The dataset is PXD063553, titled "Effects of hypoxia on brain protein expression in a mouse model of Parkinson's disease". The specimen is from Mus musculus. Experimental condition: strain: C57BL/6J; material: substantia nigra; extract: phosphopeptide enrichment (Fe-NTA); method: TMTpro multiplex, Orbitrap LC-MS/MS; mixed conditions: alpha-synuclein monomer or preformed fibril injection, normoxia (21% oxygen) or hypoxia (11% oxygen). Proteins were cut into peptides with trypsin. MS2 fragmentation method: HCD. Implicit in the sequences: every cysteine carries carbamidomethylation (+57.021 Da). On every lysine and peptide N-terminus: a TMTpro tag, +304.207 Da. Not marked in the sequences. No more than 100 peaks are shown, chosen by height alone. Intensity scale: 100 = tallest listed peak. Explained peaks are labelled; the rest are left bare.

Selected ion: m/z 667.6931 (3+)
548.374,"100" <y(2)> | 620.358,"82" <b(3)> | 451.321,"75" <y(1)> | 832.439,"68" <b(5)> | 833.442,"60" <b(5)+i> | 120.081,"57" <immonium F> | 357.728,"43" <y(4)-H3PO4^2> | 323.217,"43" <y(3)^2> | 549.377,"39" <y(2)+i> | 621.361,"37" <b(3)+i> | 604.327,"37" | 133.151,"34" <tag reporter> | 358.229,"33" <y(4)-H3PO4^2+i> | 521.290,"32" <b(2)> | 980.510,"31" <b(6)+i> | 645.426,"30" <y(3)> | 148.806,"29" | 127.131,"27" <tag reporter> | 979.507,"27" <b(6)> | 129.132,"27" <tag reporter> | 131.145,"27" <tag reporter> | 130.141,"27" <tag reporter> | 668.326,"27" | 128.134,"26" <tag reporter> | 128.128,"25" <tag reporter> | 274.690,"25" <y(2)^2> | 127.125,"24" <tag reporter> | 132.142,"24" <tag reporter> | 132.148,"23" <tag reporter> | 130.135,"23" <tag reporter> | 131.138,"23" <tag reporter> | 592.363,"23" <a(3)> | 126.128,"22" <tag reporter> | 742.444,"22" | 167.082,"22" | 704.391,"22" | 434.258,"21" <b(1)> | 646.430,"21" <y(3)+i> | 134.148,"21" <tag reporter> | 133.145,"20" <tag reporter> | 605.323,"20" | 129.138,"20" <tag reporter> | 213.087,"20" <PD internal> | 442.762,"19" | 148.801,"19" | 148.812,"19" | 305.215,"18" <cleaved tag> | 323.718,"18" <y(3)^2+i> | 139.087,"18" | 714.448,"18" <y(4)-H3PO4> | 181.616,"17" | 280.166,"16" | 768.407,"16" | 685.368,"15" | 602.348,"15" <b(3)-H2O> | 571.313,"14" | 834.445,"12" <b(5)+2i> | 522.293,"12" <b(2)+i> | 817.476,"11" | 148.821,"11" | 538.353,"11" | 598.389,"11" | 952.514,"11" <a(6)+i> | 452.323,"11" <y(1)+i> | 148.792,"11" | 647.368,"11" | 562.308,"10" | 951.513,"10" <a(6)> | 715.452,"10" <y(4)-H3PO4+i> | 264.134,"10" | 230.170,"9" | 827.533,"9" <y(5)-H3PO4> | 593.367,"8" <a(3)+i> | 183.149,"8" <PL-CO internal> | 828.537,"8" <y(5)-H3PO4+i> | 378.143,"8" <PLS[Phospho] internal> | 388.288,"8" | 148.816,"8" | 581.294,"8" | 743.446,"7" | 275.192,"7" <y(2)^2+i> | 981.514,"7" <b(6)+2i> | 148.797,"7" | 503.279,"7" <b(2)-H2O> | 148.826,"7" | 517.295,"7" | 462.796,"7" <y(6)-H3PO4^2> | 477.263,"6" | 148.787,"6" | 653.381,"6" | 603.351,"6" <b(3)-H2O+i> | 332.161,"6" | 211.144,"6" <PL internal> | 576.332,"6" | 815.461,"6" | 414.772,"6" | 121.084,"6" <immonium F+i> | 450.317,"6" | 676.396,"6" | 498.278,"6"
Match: ESVPDFPLS[Phospho]PPK
Assignment confidence: 99%
Next best: nothing close
Molecular formula: C77[13C]14H144N15[15N]4O28P; Calculated monoisotopic mass: 2000.0517 Da; Precursor mass error: +2.9 ppm; Protein: Stathmin (Stmn1, P54227); Taxon: Mus musculus; Measured neutral mass: 2000.057 Da; Order taken from the database: P4-D5, P7-S9